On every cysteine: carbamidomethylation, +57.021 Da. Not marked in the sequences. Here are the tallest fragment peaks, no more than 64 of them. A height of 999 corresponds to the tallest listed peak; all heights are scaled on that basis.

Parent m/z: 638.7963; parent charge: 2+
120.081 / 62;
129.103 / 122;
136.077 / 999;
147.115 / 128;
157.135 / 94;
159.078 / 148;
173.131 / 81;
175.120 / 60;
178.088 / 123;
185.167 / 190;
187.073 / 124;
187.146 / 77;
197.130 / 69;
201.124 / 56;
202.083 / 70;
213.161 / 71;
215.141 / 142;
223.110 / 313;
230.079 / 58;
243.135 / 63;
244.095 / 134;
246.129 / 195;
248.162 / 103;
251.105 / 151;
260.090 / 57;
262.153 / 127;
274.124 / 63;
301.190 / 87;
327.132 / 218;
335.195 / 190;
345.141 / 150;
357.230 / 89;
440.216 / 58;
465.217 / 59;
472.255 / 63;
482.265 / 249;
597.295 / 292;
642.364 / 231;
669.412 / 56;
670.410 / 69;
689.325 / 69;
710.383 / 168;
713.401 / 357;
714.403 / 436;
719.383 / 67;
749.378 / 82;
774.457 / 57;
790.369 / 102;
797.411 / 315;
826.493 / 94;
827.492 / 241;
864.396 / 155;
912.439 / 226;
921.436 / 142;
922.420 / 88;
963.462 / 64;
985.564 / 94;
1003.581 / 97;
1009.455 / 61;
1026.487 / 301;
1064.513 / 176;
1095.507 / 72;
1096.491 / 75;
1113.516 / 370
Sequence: YSNDSIDFSTK
Reliability: 99%
Elemental formula: C55H81N13O22 | Explained intensity: 46% | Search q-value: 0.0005
Peak annotations: 136.077 Y immonium, 1113.516 y10, 797.411 y7, 223.110 a2, 1026.487 y9, 597.295 y5, 482.265 y4, 912.439 y8, 335.195 y3, 710.383 y6, 251.105 b2, 147.115 y1, 129.103 y1-H2O, 248.162 y2, 173.131 int(SI-CO), 1096.491 y10-NH3, 1095.507 y10-H2O, 202.083 int(SN), 120.081 F immonium, 1009.455 y9-NH3, 230.079 int(ND), 201.124 int(SI)

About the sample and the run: The proteins underwent trypsin digestion. Mass spectrometer: Orbitrap Fusion Lumos. Fragmentation method: HCD.